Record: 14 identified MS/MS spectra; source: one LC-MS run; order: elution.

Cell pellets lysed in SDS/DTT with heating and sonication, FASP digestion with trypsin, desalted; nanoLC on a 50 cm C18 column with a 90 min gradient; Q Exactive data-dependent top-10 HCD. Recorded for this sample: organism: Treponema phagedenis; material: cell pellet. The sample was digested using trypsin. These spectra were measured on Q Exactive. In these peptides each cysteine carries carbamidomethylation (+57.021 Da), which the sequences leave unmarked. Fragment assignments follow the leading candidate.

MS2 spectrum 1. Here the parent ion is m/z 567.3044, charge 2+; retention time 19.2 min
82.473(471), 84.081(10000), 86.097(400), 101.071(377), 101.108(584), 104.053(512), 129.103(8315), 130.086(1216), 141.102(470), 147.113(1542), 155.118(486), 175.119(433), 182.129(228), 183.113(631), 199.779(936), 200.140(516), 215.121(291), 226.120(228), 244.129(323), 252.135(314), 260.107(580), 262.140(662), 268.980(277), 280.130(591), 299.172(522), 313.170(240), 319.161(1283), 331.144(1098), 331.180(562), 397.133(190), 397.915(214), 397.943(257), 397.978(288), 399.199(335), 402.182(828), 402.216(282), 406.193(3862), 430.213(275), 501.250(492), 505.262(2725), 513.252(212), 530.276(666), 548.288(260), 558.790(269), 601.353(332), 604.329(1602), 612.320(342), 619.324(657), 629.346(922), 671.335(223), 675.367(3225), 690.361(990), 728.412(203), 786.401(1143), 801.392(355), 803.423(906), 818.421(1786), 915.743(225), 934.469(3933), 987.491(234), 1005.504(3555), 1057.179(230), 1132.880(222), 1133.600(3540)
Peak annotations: y1 at 147.113, y2 at 262.140, y3 at 319.161, y4 at 406.193, y5 at 505.262, y6 at 604.329, y7 at 675.367, y8 at 803.423, y8 2+ at 402.216, y9 at 934.469, y10 at 1005.504, b2 at 200.140, b3 at 331.180, b5 at 530.276, b6 at 629.346, b7 at 728.412, b10 at 987.491, y1-H2O at 129.103, y1-NH3 at 130.086, y2-H2O at 244.129, y8-NH3 at 786.401, b2-H2O at 182.129, b2-NH3 at 183.113, b3-H2O at 313.170, b5-NH3 at 513.252, b6-NH3 at 612.320, a1 at 101.108, a6 at 601.353, p-NH3 2+ at 558.790, p at 1133.600, internal-MQ at 260.107, internal-QAV at 299.172, internal-AMQ at 331.144, internal-AMQA at 402.182, internal-MQAV at 430.213, imm(K-NH3) at 84.081, imm(Q) at 101.071, imm(M) at 104.053
Proposed peptide: KAMQAVVSGDK (confidence 99%)
Modifications: none
Molecular formula: C47H84N14O16S
Monoisotopic mass: 1132.5910 Da
Error: +2.8 ppm
Cleavages seen: 10 of 10
Source protein: Flagellar assembly factor FliW (fliW, A0A0B7GXC3)
Protein positions: 120-130

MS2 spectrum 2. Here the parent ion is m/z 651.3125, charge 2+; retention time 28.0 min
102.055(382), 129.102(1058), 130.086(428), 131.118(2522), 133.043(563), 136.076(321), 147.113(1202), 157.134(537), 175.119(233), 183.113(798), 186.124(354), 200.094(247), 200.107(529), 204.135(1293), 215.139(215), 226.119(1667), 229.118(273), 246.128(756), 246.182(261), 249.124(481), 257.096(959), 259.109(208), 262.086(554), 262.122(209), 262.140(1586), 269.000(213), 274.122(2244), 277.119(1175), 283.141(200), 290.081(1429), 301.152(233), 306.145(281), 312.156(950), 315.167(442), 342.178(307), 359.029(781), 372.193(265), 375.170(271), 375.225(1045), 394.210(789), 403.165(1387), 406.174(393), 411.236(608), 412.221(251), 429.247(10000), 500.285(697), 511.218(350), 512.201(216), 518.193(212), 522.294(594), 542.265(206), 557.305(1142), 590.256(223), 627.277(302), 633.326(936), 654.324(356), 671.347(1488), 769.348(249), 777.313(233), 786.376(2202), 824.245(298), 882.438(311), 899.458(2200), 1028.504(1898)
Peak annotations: y1 at 147.113, y2 at 204.135, y4 at 429.247, y5 at 500.285, y6 at 557.305, y7 at 671.347, y8 at 786.376, y9 at 899.458, y10 at 1028.504, b2 at 274.122, b3 at 403.165, y1-H2O at 129.102, y1-NH3 at 130.086, y2-H2O at 186.124, y3-NH3 at 315.167, y4-H2O at 411.236, y4-NH3 at 412.221, y7-NH3 at 654.324, y8-NH3 at 769.348, y9-NH3 at 882.438, a2 at 246.128, a3 at 375.170, internal-PQ at 226.119, internal-LD at 229.118, internal-CE-CO at 262.086, internal-PQG at 283.141, internal-CE at 290.081, internal-CELD at 518.193, imm(E) at 102.055, imm(C(cam)) at 133.043
Proposed peptide: LCELDNGAPQGK (confidence 99%)
Modifications: only the fixed ones
Molecular formula: C53H88N16O20S
Monoisotopic mass: 1300.6082 Da
Error: +1.8 ppm
Cleavages seen: 9 of 11
Source protein: Uncharacterized protein (FUT82_09820, A0A0B7GXB4)
Protein positions: 69-80

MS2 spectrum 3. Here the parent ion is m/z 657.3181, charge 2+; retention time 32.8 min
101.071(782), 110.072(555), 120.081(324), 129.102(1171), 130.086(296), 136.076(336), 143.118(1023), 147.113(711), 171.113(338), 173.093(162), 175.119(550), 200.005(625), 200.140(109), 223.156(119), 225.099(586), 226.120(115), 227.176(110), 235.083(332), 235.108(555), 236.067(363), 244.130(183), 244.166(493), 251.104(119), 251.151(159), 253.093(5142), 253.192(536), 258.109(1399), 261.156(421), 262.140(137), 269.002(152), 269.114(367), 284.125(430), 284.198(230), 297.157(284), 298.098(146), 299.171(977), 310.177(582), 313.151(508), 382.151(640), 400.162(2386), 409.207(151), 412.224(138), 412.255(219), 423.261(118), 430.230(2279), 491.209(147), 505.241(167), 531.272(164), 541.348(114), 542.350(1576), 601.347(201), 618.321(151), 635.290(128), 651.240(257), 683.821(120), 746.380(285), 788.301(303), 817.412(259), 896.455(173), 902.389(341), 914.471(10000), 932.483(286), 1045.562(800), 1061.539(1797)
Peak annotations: y1 at 175.119, y5 at 505.241, y6 at 618.321, y7 at 746.380, y8 at 817.412, y9 at 914.471, y10 at 1061.539, y10 2+ at 531.272, b2 at 253.093, b3 at 400.162, y9-H2O at 896.455, b2-H2O at 235.083, b3-H2O at 382.151, a2 at 225.099, internal-PAQ at 297.157, imm(Q) at 101.071, imm(H) at 110.072, imm(F) at 120.081
Proposed peptide: DHFPAQLSGGER (confidence 99%)
Modifications: none
Molecular formula: C56H84N18O19
Monoisotopic mass: 1312.6160 Da
Error: +4.3 ppm
Cleavages seen: 7 of 11
Source protein: ABC transporter ATP-binding protein (lolD, A0A0B7GVN0)
Protein positions: 140-151

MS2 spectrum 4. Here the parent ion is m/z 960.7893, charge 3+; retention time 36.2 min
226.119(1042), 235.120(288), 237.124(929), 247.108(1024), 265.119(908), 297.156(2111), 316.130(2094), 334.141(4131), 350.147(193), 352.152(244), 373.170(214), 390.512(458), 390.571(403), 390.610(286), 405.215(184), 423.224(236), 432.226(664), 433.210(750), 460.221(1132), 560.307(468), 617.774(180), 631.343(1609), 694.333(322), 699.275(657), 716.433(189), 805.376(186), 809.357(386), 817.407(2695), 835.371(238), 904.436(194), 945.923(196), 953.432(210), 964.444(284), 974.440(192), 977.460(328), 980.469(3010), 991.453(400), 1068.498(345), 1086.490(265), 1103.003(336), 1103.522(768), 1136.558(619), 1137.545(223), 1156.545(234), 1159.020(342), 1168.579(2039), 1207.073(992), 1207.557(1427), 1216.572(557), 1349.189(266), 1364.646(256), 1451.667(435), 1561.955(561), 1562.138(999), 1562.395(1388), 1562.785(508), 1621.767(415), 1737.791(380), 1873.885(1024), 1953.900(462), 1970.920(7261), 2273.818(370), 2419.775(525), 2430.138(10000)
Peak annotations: y5 at 560.307, y6 at 631.343, y8 at 817.407, y9 at 980.469, y11 at 1136.558, y13 at 1364.646, y15 at 1621.767, y17 at 1873.885, y18 at 1970.920, y22 at 2430.138, b2 at 265.119, b3 at 352.152, b12 2+ at 694.333, y3-NH3 at 373.170, y18-NH3 at 1953.900, y18-NH3 2+ at 977.460, b2-H2O at 247.108, b3-H2O at 334.141, b4-H2O at 433.210, a2 at 237.124, internal-PQ at 226.119, internal-PH at 235.120, internal-PQA at 297.156, internal-PHD at 350.147, internal-PQAY at 460.221
Proposed peptide: YTSVPQAYPHDKENNGVYGEAGINEK (confidence 99%)
Modifications: none
Molecular formula: C126H186N34O44
Monoisotopic mass: 2879.3362 Da
Error: +3.4 ppm
Cleavages seen: 13 of 25
Source protein: Dipeptidase (FUT82_00965, A0A0B7H1H7)
Protein positions: 76-101

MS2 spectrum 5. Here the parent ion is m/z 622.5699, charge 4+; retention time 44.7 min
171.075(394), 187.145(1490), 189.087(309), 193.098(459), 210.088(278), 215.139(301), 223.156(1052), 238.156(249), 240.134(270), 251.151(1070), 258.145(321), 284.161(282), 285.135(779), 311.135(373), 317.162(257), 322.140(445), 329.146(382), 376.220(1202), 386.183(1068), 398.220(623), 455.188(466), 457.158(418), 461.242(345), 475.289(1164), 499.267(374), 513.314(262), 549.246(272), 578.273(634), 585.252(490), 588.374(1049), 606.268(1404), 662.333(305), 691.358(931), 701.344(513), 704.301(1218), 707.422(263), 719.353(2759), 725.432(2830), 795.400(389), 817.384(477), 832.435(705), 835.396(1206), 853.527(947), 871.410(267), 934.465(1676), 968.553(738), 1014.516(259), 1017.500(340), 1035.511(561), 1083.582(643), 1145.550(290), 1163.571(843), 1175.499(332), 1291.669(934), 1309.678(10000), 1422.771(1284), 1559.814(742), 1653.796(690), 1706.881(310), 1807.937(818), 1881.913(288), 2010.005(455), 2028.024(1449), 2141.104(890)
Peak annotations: y3 at 376.220, y4 at 475.289, y5 at 588.374, y6 at 725.432, y7 at 853.527, y8 at 968.553, y9 at 1083.582, y11 at 1309.678, y12 at 1422.771, y13 at 1559.814, y14 at 1706.881, y15 at 1807.937, y17 at 2028.024, y17 2+ at 1014.516, y18 at 2141.104, y2-NH3 at 258.145, y6-H2O at 707.422, y11-H2O at 1291.669, y17-H2O at 2010.005, b4-H2O at 329.146, internal-TL-CO at 187.145, internal-TS at 189.087, internal-TL at 215.139, internal-HI-CO at 223.156, internal-HI at 251.151, internal-FH at 285.135, internal-GYT at 322.140, internal-TFH at 386.183, internal-FHI at 398.220, internal-PEDD at 457.158, internal-TFHI at 499.267, internal-YTFH at 549.246, internal-PEDDK at 585.252
Proposed peptide: GTSTLGYTFHIPEDDKHIVTQK (confidence 99%)
Modifications: none
Molecular formula: C111H171N29O36
Monoisotopic mass: 2486.2442 Da
Error: +2.5 ppm
Cleavages seen: 14 of 21
Source protein: ATP-dependent zinc metalloprotease FtsH (ftsH, A0A0B7GPU4)
Protein positions: 492-513

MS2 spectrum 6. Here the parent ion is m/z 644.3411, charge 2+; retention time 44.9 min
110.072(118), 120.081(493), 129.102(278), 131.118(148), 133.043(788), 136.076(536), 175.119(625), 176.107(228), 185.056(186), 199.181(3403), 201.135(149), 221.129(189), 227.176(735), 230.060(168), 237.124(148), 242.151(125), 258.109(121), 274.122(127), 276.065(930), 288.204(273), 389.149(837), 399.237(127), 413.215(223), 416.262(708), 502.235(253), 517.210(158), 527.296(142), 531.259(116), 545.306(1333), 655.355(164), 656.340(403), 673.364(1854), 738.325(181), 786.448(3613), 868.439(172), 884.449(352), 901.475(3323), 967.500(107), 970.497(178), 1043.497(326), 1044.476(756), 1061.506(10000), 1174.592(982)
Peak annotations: y1 at 175.119, y2 at 288.204, y3 at 416.262, y4 at 545.306, y5 at 673.364, y6 at 786.448, y7 at 901.475, y8 at 1061.506, y8 2+ at 531.259, y9 at 1174.592, b2 at 227.176, b4 at 502.235, y3-NH3 at 399.237, y4-H2O at 527.296, y5-H2O at 655.355, y5-NH3 at 656.340, y7-NH3 at 884.449, y8-H2O at 1043.497, y8-NH3 at 1044.476, a2 at 199.181, internal-LQ at 242.151, internal-QE at 258.109, internal-IC at 274.122, internal-CD at 276.065, internal-ICD at 389.149, internal-CDLQ at 517.210, imm(C(cam)) at 133.043
Proposed peptide: IICDLQEQLR (confidence 99%)
Modifications: only the fixed ones
Molecular formula: C54H94N16O18S
Monoisotopic mass: 1286.6653 Da
Error: +1.8 ppm
Cleavages seen: 9 of 9
Source protein: Polyribonucleotide nucleotidyltransferase (pnp, A0A0B7H0R7)
Protein positions: 212-221

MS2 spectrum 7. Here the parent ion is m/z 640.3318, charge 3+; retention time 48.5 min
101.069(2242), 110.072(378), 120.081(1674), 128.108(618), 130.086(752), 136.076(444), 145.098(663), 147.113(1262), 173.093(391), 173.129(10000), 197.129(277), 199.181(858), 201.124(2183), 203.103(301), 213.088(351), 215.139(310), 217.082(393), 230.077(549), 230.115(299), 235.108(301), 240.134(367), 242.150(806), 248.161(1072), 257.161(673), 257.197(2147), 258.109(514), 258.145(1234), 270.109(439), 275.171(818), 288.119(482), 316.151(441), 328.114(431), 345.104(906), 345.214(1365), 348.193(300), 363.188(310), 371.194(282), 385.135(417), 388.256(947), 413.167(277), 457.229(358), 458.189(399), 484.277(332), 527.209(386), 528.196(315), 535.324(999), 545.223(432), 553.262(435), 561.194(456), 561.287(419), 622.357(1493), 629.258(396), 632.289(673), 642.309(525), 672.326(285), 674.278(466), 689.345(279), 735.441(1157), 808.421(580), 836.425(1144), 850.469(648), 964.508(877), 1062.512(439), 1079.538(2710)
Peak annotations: y1 at 147.113, y2 at 248.161, y3 at 345.214, y5 at 561.287, y6 at 689.345, b4 at 484.277, y1-NH3 at 130.086, y4-NH3 at 457.229, y6-NH3 at 672.326, a2 at 199.181, imm(F) at 120.081
Proposed peptide: LIQELEQTQFQSEPTK (confidence 90%)
Modifications: none
Molecular formula: C84H135N21O30
Monoisotopic mass: 1917.9684 Da
Error: +2.7 ppm
Cleavages seen: 6 of 15
Source protein: Uncharacterized protein (TPHV1_510029, A0A0B7GZA2)
Protein positions: 168-183
Further peaks fit a co-eluting peptide: TVDNDLSFIQK [z=2] - b2 at 201.124, y2 at 275.171, b3 at 316.151, y3 at 388.256, y4 at 535.324, b5 at 545.223, y5 at 622.357, y6 at 735.441, y7 at 850.469, y8 at 964.508, y9 at 1079.538

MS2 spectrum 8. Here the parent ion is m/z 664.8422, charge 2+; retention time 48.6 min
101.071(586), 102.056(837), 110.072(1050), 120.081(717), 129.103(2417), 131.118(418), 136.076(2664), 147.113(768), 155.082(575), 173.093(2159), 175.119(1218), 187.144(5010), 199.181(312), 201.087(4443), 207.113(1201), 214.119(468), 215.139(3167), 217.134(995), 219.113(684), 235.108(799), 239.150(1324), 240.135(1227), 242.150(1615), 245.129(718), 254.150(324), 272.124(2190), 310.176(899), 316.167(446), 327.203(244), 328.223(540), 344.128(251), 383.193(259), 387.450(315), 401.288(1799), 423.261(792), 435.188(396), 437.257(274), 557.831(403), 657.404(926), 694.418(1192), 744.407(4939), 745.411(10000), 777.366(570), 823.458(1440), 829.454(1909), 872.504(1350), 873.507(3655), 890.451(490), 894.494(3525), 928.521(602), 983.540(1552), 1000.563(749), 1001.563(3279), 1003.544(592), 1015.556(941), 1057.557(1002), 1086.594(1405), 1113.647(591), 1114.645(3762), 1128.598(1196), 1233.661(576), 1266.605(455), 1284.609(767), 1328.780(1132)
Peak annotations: y1 at 147.113, y2 at 310.176, y3 at 423.261, y6 at 694.418, y7 at 823.458, y8 at 894.494, y9 at 1057.557, y10 at 1128.598, b2 at 201.087, b3 at 272.124, b4 at 435.188, y1-H2O at 129.103, a2 at 173.093, imm(E) at 102.056, imm(Y) at 136.076
Proposed peptide: AEAYAEASLLYK (confidence 99%)
Modifications: none
Molecular formula: C61H93N13O20
Monoisotopic mass: 1327.6660 Da
Error: +2.9 ppm
Cleavages seen: 8 of 11
Source protein: DUF5723 domain-containing protein (FUT82_00655, A0A0B7GU13)
Protein positions: 169-180

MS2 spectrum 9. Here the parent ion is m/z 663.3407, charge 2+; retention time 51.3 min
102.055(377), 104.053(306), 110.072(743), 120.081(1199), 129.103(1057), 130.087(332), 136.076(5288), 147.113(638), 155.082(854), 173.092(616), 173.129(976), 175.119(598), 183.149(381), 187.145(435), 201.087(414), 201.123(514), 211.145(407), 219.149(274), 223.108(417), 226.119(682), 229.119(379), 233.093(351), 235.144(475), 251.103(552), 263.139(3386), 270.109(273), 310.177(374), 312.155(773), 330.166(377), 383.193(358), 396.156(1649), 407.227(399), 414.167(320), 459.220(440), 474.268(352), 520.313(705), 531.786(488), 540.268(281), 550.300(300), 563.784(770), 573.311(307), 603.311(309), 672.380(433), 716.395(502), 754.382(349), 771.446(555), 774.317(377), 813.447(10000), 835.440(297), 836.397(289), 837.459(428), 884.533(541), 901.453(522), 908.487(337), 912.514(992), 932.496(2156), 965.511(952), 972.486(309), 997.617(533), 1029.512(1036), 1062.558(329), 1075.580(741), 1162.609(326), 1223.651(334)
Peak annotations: y1 at 175.119, y4 at 474.268, y5 at 603.311, y6 at 716.395, y7 at 813.447, y7 2+ at 407.227, y8 at 912.514, y9 at 1075.580, y10 at 1162.609, b2 at 251.103, b3 at 414.167, b2-H2O at 233.093, b3-H2O at 396.156, a2 at 223.108, internal-EA-CO at 173.092, internal-PL-CO at 183.149, internal-EA at 201.087, internal-PL at 211.145, internal-YV-CO at 235.144, internal-YV at 263.139, internal-PLEEA at 540.268, imm(E) at 102.055, imm(Y) at 136.076
Proposed peptide: YSYVPLEEAVR (confidence 99%)
Modifications: none
Molecular formula: C61H92N14O19
Monoisotopic mass: 1324.6663 Da
Error: +0.4 ppm
Cleavages seen: 8 of 10
Source protein: Anaerobic ribonucleoside-triphosphate reductase activating protein (FUT82_10430, A0A0B7GZ09)
Protein positions: 53-63

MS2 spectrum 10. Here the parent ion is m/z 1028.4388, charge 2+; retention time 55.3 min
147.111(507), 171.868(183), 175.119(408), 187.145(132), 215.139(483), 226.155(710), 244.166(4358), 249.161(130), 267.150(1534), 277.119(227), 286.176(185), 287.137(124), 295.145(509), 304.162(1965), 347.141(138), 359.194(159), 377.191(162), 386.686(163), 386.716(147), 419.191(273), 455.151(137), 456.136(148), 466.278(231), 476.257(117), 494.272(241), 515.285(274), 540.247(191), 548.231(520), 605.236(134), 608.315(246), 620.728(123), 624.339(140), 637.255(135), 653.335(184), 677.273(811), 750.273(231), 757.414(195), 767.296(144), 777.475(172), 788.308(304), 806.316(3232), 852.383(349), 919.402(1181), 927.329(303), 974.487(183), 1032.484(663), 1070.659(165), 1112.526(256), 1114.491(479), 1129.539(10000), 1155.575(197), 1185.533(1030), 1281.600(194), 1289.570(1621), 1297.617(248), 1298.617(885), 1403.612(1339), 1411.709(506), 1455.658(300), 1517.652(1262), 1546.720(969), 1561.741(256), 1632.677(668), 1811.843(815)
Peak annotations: y1 at 175.119, y2 at 304.162, y3 at 419.191, y4 at 548.231, y5 at 677.273, y6 at 806.316, y7 at 919.402, y8 at 1032.484, y9 at 1129.539, y10 at 1289.570, y11 at 1403.612, y12 at 1517.652, y13 at 1632.677, b2 at 295.145, b6 at 767.296, b7 at 927.329, y2-NH3 at 287.137, y6-H2O at 788.308, b6-NH3 at 750.273, a2 at 267.150, internal-FE at 277.119
Proposed peptide: FFEDNNCPLIEEEDER (confidence 99%)
Modifications: only the fixed ones
Molecular formula: C87H126N22O34S
Monoisotopic mass: 2054.8528 Da
Error: +5.0 ppm
Cleavages seen: 14 of 15
Further peaks fit a co-eluting peptide: TLAAHNEDFNAIIEGVDPK [z=2] - y1 at 147.111, b2 at 215.139, y2 at 244.166, b3 at 286.176, y3 at 359.194, b5 at 494.272, y5 at 515.285, b6 at 608.315, y7 at 757.414, b8 at 852.383, b12 at 1297.617

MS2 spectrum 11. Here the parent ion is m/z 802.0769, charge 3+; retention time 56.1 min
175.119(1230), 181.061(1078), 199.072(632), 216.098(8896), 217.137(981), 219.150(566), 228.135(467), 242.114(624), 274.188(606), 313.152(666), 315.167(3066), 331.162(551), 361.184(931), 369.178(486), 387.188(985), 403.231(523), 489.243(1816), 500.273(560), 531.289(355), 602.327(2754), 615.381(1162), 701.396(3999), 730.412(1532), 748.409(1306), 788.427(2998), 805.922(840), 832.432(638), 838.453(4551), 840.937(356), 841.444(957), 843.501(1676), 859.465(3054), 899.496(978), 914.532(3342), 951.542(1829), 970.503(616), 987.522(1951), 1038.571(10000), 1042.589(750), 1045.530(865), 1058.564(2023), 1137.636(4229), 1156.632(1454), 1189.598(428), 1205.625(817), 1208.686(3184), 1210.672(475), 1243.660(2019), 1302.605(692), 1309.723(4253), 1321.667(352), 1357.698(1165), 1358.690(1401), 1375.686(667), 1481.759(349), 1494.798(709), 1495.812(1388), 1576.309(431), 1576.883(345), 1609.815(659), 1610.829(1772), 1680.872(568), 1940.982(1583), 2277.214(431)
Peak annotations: y1 at 175.119, y3 at 403.231, y9 at 987.522, y10 at 1058.564, y11 at 1205.625, b4 at 331.162, b10 at 859.465, y9-NH3 at 970.503, b3-H2O at 242.114, b4-H2O at 313.152, b10-H2O at 841.444
Proposed peptide: TGTALTAVGSNPEFARASGVNIDR (confidence 90%)
Modifications: none
Molecular formula: C101H166N32O36
Monoisotopic mass: 2403.2142 Da
Error: -2.2 ppm
Cleavages seen: 7 of 23
Source protein: Simple sugar transport system permease (HMPREF9195_00034, A0AA87NT54)
Protein positions: 213-236

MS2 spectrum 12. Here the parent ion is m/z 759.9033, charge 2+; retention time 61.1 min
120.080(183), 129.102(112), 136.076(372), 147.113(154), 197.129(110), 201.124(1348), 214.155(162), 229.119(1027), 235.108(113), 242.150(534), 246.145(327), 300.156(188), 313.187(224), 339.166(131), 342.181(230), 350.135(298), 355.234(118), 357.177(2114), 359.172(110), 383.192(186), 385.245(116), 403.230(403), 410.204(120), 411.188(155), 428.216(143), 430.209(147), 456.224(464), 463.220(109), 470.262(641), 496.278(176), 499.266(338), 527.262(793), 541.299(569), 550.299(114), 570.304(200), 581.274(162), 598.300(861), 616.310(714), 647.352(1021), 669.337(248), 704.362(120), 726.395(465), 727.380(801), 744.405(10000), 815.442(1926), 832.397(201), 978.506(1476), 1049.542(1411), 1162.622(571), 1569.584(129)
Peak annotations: y1 at 147.113, y4 at 403.230, y5 at 550.299, y6 at 647.352, y7 at 744.405, y8 at 815.442, y9 at 978.506, y10 at 1049.542, y11 at 1162.622, b2 at 229.119, b3 at 357.177, b4 at 470.262, b5 at 541.299, b6 at 704.362, y1-H2O at 129.102, y7-NH3 at 727.380, b3-H2O at 339.166, a2 at 201.124, internal-LQ-CO at 214.155, internal-AY at 235.108, internal-LQ at 242.150, internal-QLA at 313.187, internal-PPF at 342.181, internal-LQL at 355.234, internal-PFN at 359.172, internal-PFNA at 430.209, internal-PPFN at 456.224, internal-PPFNA at 527.262, internal-PPFNAA at 598.300, imm(F) at 120.080, imm(Y) at 136.076
Proposed peptide: DLQLAYAPPFNAAK (confidence 99%)
Modifications: none
Molecular formula: C71H107N17O20
Monoisotopic mass: 1517.7878 Da
Error: +2.8 ppm
Cleavages seen: 10 of 13
Source protein: Pyridine nucleotide-disulfide oxidoreductase (FUT82_17000, A0A0B7GSM5)
Protein positions: 415-428

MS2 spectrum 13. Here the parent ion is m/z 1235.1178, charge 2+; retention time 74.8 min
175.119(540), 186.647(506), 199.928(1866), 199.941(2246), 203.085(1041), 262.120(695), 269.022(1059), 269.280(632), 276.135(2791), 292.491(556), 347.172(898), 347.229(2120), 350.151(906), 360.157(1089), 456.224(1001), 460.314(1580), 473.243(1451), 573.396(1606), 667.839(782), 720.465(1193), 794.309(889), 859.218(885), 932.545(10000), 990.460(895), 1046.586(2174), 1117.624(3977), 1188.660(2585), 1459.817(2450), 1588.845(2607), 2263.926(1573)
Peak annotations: y3 at 347.229, y4 at 460.314, y5 at 573.396, y6 at 720.465, y8 at 932.545, y9 at 1046.586, y10 at 1117.624, y11 at 1188.660, y14 at 1459.817, y15 at 1588.845, b2 at 203.085, b3 at 350.151, internal-FQ at 276.135, internal-AFQ at 347.172, internal-PDF at 360.157
Proposed peptide: MAFQASSSAESALAANPDFLLSLK (confidence 99%)
Modifications: none
Molecular formula: C109H173N27O36S
Monoisotopic mass: 2468.2257 Da
Error: -1.9 ppm
Cleavages seen: 12 of 23
Source protein: ABC transporter, substrate-binding protein, family 3 (FUT82_08315, A0A0B7H0C1)
Protein positions: 151-174

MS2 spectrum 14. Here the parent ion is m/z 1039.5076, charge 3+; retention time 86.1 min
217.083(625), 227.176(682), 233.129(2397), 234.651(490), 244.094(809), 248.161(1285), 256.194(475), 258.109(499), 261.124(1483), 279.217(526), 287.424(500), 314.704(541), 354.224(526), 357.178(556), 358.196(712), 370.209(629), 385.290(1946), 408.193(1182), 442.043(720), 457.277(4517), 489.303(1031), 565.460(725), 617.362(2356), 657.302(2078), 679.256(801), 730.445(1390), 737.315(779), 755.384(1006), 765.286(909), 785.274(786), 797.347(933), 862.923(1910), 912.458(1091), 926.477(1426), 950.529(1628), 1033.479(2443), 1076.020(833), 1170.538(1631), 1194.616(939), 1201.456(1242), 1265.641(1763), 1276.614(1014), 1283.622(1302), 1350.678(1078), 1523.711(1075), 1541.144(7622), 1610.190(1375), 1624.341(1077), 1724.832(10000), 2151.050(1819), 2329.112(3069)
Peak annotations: y2 at 248.161, y4 at 489.303, y5 at 617.362, y6 at 730.445, y8 at 950.529, y10 at 1194.616, y11 at 1265.641, y13 at 1523.711, b7 at 657.302, b10 at 926.477, b13 at 1283.622, y20-H2O at 2329.112, internal-IQQ at 370.209, internal-PYF at 408.193, internal-PYFEEA at 737.315, internal-PYPYFE at 797.347
Proposed peptide: GGGDWALIGVPYPYFEEAEDGYIQQITK (confidence 90%)
Modifications: none
Molecular formula: C145H206N32O45
Monoisotopic mass: 3115.4815 Da
Error: +6.2 ppm
Cleavages seen: 11 of 27